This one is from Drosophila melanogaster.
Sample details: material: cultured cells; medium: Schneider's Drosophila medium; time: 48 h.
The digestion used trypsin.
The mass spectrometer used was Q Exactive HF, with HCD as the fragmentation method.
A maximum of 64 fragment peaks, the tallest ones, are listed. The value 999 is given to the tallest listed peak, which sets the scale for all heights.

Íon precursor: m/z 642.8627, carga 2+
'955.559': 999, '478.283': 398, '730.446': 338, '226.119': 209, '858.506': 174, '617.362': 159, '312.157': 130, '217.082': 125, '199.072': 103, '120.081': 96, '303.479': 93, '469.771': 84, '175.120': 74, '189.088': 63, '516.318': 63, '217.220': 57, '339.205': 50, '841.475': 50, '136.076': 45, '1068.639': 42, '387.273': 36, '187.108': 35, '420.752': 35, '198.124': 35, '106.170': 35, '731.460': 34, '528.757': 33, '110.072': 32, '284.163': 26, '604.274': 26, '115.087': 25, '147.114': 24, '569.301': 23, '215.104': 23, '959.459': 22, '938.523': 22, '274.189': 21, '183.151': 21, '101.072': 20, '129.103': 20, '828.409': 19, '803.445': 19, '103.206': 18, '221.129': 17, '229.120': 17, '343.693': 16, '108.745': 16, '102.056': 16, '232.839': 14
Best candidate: DTLPQLTELVR
Probability: 99%
Competing matches: none in contention
Modifications: none | Elemental formula: C56H97N15O19 | Precursor error: +1.8 ppm | Backbone bonds with an ion: 9 of 10 | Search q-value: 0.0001 | Taxon: Drosophila melanogaster
Annotation:
| m/z | ion |
|---|---|
| 955.559 | y8 |
| 478.283 | y8²⁺ |
| 730.446 | y6 |
| 226.119 | int PQ |
| 858.506 | y7 |
| 617.362 | y5 |
| 312.157 | b3-H2O |
| 217.082 | b2 |
| 199.072 | b2-H2O |
| 469.771 | y8-NH3²⁺ |
| 175.120 | y1 |
| 189.088 | a2 |
| 516.318 | y4 |
| 339.205 | int LPQ |
| 841.475 | y7-NH3 |
| 1068.639 | y9 |
| 387.273 | y3 |
| 420.752 | y7-H2O²⁺ |
| 198.124 | int PQ-CO |
| 938.523 | y8-NH3 |
| 274.189 | y2 |
| 101.072 | imm. Q |
| 102.056 | imm. E |